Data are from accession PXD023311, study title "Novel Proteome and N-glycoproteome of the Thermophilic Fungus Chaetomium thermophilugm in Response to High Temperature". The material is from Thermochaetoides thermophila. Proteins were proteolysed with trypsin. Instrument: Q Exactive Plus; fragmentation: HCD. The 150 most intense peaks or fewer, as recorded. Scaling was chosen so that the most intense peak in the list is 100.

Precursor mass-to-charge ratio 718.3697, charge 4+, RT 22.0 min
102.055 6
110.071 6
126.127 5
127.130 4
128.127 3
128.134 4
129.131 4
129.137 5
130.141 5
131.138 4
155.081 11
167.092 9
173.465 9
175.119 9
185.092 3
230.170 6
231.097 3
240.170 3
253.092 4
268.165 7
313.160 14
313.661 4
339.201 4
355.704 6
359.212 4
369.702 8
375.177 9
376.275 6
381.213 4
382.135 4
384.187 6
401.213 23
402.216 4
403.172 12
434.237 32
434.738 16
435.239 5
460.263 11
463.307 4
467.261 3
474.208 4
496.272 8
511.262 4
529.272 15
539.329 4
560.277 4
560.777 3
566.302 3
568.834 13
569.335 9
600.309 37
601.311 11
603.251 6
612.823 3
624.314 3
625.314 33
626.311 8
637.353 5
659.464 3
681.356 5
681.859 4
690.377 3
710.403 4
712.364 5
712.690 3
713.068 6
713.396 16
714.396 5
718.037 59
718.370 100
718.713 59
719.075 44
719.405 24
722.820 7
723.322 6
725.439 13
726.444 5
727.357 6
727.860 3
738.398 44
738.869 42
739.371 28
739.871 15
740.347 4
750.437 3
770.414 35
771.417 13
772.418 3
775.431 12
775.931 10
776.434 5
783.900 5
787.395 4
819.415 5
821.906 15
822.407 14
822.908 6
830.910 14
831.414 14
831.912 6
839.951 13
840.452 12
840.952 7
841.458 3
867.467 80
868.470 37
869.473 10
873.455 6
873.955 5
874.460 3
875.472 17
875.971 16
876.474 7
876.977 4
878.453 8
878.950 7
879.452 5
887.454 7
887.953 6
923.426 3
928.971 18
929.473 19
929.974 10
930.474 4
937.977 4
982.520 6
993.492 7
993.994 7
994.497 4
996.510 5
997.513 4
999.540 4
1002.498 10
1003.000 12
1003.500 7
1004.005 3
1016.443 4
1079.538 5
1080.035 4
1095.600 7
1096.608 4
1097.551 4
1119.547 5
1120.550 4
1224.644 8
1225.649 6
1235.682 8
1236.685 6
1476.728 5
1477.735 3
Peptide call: [TMT6plex]-EHEIPFIEHDPSITEPGLAQPER, probability 99%
Mass error: +1.7 ppm | Matched intensity: 66% | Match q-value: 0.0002 | From protein: Uridine nucleosidase-like protein (CTHT_0053140, G0SDV6) | Species: Chaetomium thermophilum
Fragment annotation:
102.055 imm E
110.071 imm H
126.127 reporter ion
127.130 reporter ion
128.127 reporter ion
128.134 reporter ion
129.131 reporter ion
129.137 reporter ion
130.141 reporter ion
131.138 reporter ion
155.081 int. PG
175.119 y1+
185.092 int. PS
230.170 whole tag
231.097 int. TE
253.092 int. HD
268.165 int. PGL
313.160 b3++
313.661 b3++ iso1
339.201 int. PGLA
359.212 b1+
369.702 b4++
382.135 int. EHD
384.187 y3-NH3+
401.213 y3+
402.216 y3+ iso1
434.237 y8++
434.738 y8++ iso1
435.239 y8++ iso2
467.261 int. PGLAQ
496.272 b2+
511.262 y4-H2O+
529.272 y4+
600.309 y5+
601.311 y5+ iso1
612.823 b8++
624.314 int. PFIEH
625.314 b3+
626.311 b3+ iso1
681.356 b9++
681.859 b9++ iso1
710.403 a4+
713.396 y6+
714.396 y6+ iso1
718.370 precursor++++
738.398 b4+
738.869 b10++
739.371 b10++ iso1
739.871 b10++ iso2
770.414 y7+
771.417 y7+ iso1
772.418 y7+ iso2
787.395 b11++
821.906 b12-H2O++
822.407 b12-H2O++ iso1
822.908 b12-H2O++ iso2
830.910 b12++
831.414 b12++ iso1
831.912 b12++ iso2
867.467 y8+
868.470 y8+ iso1
869.473 y8+ iso2
878.453 b13-H2O++
878.950 b13-H2O++ iso1
879.452 b13-H2O++ iso2
887.454 b13++
887.953 b13++ iso1
928.971 b14-H2O++
929.473 b14-H2O++ iso1
929.974 b14-H2O++ iso2
930.474 b14-H2O++ iso3
937.977 b14++
982.520 b6+
993.492 b15-H2O++
993.994 b15-H2O++ iso1
994.497 b15-H2O++ iso2
996.510 y9+
997.513 y9+ iso1
1002.498 b15++
1003.000 b15++ iso1
1003.500 b15++ iso2
1004.005 b15++ iso3
1079.538 b17++
1080.035 b17++ iso1
1095.600 b7+
1096.608 b7+ iso1
1097.551 y10+
1224.644 b8+
1225.649 b8+ iso1
1476.728 b10+
1477.735 b10+ iso1